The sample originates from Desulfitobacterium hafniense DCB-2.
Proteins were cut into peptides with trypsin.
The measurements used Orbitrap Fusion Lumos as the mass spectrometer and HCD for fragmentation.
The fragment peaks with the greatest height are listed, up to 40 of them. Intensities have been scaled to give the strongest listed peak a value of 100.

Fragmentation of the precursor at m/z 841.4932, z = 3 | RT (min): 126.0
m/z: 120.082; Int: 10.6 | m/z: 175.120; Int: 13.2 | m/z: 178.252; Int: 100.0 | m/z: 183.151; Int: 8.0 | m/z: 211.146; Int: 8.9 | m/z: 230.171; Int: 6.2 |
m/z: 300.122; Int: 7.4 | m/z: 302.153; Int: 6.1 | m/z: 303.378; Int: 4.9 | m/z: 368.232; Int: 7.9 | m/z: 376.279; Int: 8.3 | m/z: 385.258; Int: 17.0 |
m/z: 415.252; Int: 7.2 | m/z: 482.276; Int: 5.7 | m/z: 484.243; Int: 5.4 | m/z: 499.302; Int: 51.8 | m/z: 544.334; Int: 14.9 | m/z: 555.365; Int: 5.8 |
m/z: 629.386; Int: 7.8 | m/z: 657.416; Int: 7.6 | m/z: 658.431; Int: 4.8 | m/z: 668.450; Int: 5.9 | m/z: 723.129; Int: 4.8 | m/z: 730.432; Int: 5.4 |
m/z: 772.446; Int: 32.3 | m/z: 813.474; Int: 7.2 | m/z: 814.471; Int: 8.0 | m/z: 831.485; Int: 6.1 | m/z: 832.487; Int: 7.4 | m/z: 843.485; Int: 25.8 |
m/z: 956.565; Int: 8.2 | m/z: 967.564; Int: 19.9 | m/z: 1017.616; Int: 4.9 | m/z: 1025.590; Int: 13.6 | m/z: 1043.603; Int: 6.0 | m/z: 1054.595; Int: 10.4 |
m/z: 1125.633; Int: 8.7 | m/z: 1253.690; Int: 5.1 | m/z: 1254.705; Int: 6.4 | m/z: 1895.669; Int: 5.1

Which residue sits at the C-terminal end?
Arginine, symbol R.

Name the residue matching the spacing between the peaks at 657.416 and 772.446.
The residue mass of aspartate (D) is 115.027, which matches the gap of 115.030.

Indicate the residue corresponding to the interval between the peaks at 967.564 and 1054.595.
The residue mass of serine (S) is 87.032, which matches the gap of 87.031.

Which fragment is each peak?
175.120 y1 | 385.258 y3 | 555.365 y5 | 668.450 y6 | 967.564 y9 | 1054.595 y10 | 1125.633 y11 | 1253.690 y12 | 544.334 b3 | 657.416 b4 | 772.446 b5 | 843.485 b6 | 956.565 b7 | 1043.603 b8 | 368.232 y3-NH3 | 831.485 y16-H2O(2+) | 1025.590 b8-H2O | 183.151 PI-CO internal | 211.146 PI internal | 300.122 PSD internal | 484.243 PSDLA internal | 230.171 intact tag

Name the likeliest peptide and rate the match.
  (tmt)-SNLIDAISLLQASPSDLAVPIR: high, 99%